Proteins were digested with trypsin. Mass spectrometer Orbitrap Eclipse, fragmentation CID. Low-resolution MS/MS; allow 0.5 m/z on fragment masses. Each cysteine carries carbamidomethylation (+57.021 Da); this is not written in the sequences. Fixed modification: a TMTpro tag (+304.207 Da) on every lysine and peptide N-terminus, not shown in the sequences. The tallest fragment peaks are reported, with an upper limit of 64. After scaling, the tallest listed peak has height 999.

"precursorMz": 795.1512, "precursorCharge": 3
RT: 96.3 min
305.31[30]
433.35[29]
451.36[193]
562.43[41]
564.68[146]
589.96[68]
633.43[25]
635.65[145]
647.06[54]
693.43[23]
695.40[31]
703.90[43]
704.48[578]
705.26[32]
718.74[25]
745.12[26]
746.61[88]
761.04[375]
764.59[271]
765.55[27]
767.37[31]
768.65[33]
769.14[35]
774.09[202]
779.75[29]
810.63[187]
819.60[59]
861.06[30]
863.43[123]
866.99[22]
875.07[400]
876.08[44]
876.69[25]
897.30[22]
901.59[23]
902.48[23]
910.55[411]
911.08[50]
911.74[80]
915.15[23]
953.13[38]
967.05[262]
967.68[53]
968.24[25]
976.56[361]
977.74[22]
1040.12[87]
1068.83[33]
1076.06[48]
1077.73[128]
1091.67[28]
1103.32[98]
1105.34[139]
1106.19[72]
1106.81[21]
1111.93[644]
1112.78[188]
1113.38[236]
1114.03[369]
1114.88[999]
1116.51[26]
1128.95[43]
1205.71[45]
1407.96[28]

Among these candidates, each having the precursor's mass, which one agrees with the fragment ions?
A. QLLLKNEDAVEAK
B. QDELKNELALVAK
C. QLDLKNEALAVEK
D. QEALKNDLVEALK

Option D: QEALKNDLVEALK. Number of matched b and y ions: 7 for A, 4 for B, 8 for C and 24 for D.

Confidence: 99%
Peak annotations: y1 = 451.36 | b2 = 562.43 | y2 = 564.68 | b5++ = 589.96 | b3 = 633.43 | y3 = 635.65 | b6++ = 647.06 | b7++ = 704.48 | b4 or y4-H2O = 746.61 | b8++ = 761.04 | y4 = 764.59 | y4 isotope = 765.55 | b9++ or y9-H2O++ = 810.63 | y9++ = 819.60 | y5 = 863.43 | b10++ = 875.07 | b11++ = 910.55 | b12++ or y12-H2O++ = 967.05 | y12++ or y6 = 976.56 | y7 = 1091.67 | y8 = 1205.71 | b7 = 1407.96